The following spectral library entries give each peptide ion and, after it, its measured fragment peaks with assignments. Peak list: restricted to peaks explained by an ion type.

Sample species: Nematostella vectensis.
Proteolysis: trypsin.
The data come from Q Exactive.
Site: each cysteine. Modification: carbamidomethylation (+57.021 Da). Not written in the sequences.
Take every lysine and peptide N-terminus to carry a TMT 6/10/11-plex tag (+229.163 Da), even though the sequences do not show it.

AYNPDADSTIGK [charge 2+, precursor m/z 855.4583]
230.1691,999 cleaved tag | 578.3107,724 b3 | 301.2057,639 b1 | 433.2953,529 y2 | 1132.5996,485 y9
734.4575,479 y5 | 464.2685,450 b2 | 790.3895,356 b5 | 920.5203,330 y7 | 976.4529,301 b7
273.2109,272 a1 | 376.2740,263 y1 | 550.3160,220 a3 | 546.3790,195 y3 | 436.2737,169 a2
1246.6416,126 y10 | 849.4835,111 y6 | 647.4256,110 y4 | 1409.7045,109 y11 | 1164.5305,82 b9
399.1491,75 int(PDAD) | 861.4264,64 b6 | 1277.6158,63 b10 | 1146.5223,57 b9-H2O | 675.3629,56 b4
1063.4847,55 b8 | 1035.5543,52 y8 | 1334.6375,37 b11 | 1114.5894,36 y9-H2O | 284.1226,30 int(PDA)
566.8033,28 y9^2 | 136.0750,28 imm(Y) | 1018.5195,27 y8-NH3 | 1229.6169,27 y10-NH3 | 1259.6028,25 b10-H2O
1136.5321,24 a9 | 716.4451,23 y5-H2O
ID confidence: confident, 99%

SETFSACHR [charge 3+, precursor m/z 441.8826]
120.0805,999 imm(F) | 175.1183,354 y1 | 446.2431,313 b2 | 630.2751,312 y5 | 472.2067,215 y3
543.2435,198 y4 | 230.1692,127 cleaved tag | 110.0711,120 imm(H) | 529.2816,113 b3-H2O | 519.2956,105 a3
312.1772,85 y2 | 418.2482,78 a2 | 317.2010,68 b1 | 694.3576,59 b4 | 133.0426,57 imm(C(cam))
112.0870,52 imm(R-NH3) | 295.1501,46 y2-NH3 | 666.3633,42 a4 | 298.0956,38 int(CH) | 455.1801,36 y3-NH3
777.3426,34 y6 | 763.3792,33 b5-H2O | 781.3898,31 b5 | 613.2473,31 y5-NH3 | 102.0549,22 imm(E)
676.3536,21 b4-H2O
ID confidence: confident, 99%

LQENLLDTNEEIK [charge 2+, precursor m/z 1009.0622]
230.1693,999 cleaved tag | 376.2744,622 y1 | 962.5325,382 y6 | 1055.5885,369 b7 | 343.2528,365 b1
714.3955,317 b4 | 489.3582,308 y2 | 827.4801,284 b5 | 471.3109,257 b2 | 600.3525,235 b3
940.5633,205 b6 | 1077.5573,196 y7 | 1190.6428,189 y8 | 315.2580,185 a1 | 1528.7635,159 b11
618.4002,151 y3 | 799.4844,106 a5 | 861.4835,100 y5 | 572.3592,94 a3 | 747.4397,93 y4
1417.7681,93 y10 | 1303.7227,86 y9 | 1641.8503,85 b12 | 1399.7220,83 b10 | 1546.8126,76 y11
1270.6785,67 b9 | 1674.8641,66 y12 | 1156.6340,58 b8 | 1657.8417,57 y12-NH3 | 1038.5549,54 b7-NH3
443.3163,42 a2 | 686.3991,41 a4
ID confidence: confident, 99%

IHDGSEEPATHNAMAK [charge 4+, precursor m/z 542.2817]
110.0713,999 imm(H) | 480.3121,447 b2 | 595.3385,435 b3 | 447.3119,408 y2 | 652.3600,378 b4
997.4766,313 b7 | 452.3173,310 a2 | 578.3517,290 y3 | 649.3885,266 y4 | 721.3813,254 b5-H2O
343.2532,246 b1 | 763.4313,245 y5 | 376.2748,221 y1 | 868.4342,215 b6 | 739.3918,206 b5
230.1696,194 cleaved tag | 850.4240,147 b6-H2O | 1169.6272,142 y9 | 711.3970,131 a5 | 900.4903,125 y6
102.0551,120 imm(E) | 1094.5286,102 b8 | 521.2451,96 int(PATHN) | 979.4669,95 b7-H2O | 840.4391,92 a6
252.1336,83 int(PAT-H2O) | 315.2585,80 a1 | 169.0967,77 int(PA) | 592.2823,69 int(PATHNA) | 252.1085,67 int(HN)
270.1441,61 int(PAT) | 239.1133,53 int(TH) | 1165.5663,49 b9 | 1001.5386,46 y7 | 746.4051,44 y5-NH3
1248.6019,44 b10-H2O | 883.4645,42 y6-NH3 | 141.1019,41 int(PA-CO) | 217.0814,40 int(SE) | 1280.6581,38 y10-H2O
1517.7153,37 b12 | 104.0530,36 imm(M) | 259.0917,32 int(EE) | 1076.5184,32 b8-H2O | 199.0709,32 int(SE-H2O)
211.1183,30 int(TH-CO) | 353.1558,28 int(THN) | 241.0813,26 int(EE-H2O) | 1147.5491,25 b9-H2O | 1072.5765,25 y8
145.0604,25 int(GS) | 173.0553,25 int(DG) | 1151.6133,25 y9-H2O
ID confidence: confident, 99%

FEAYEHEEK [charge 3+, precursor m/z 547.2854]
110.0713,999 imm(H) | 634.3589,336 y3 | 869.4218,322 b5 | 577.3167,293 b3 | 505.3169,292 y2
230.1696,261 cleaved tag | 136.0753,255 imm(Y) | 740.3796,235 b4 | 771.4180,227 y4 | 376.2748,206 y1
506.2806,153 b2 | 1006.4801,118 b6 | 102.0551,111 imm(E) | 267.1081,97 int(EH) | 841.4265,75 a5
712.3849,72 a4 | 120.0807,71 imm(F) | 249.0975,58 int(EH-H2O) | 616.3487,58 y3-H2O | 377.2374,51 b1
239.1131,41 int(EH-CO) | 632.3070,38 y8^2 | 487.3070,36 y2-H2O | 549.3224,35 a3 | 1135.5182,33 b7
900.4592,31 y5 | 882.4502,27 y5-H2O | 478.2844,27 a2 | 978.4847,26 a6
ID confidence: confident, 99%